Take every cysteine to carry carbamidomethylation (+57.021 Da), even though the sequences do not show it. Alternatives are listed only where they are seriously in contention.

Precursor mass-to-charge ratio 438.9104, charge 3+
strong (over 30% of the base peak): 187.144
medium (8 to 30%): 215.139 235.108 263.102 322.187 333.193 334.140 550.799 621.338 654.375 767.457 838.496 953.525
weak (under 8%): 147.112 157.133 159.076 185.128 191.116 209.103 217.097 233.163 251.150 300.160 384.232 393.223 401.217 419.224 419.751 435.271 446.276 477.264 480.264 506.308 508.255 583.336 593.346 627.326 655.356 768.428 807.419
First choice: TIFDALAHLWK (99%)
Modified residues: none
Molecular formula: C64H95N15O15
Monoisotopic mass: 1313.7132 Da
Precursor mass error: -2.9 ppm
Backbone bonds with an ion: 9 of 10
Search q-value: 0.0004
Ion assignments: 187.144 -> a2, 263.102 -> int FD, 654.375 -> y5, 838.496 -> y7, 235.108 -> int FD-CO, 334.140 -> int FDA, 953.525 -> y8, 215.139 -> b2, 550.799 -> y9++, 767.457 -> y6, 322.187 -> int LAH, 333.193 -> y2, 583.336 -> y4, 446.276 -> y3, 419.751 -> y7++, 147.112 -> y1, 477.264 -> y8++, 209.103 -> int AH, 393.223 -> int ALAH, 435.271 -> int LAHL, 384.232 -> y6++, 251.150 -> int HL, 185.128 -> int AL, 157.133 -> int AL-CO

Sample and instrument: The origin of the sample is Arabidopsis thaliana. Purified TPLATE complex crosslinked with DSSO in solution, reduced, alkylated, Trypsin/LysC digested; nanoLC on 50 cm μPAC C18 column, Orbitrap Fusion Lumos data-dependent acquisition with stepped HCD. Digest: trypsin.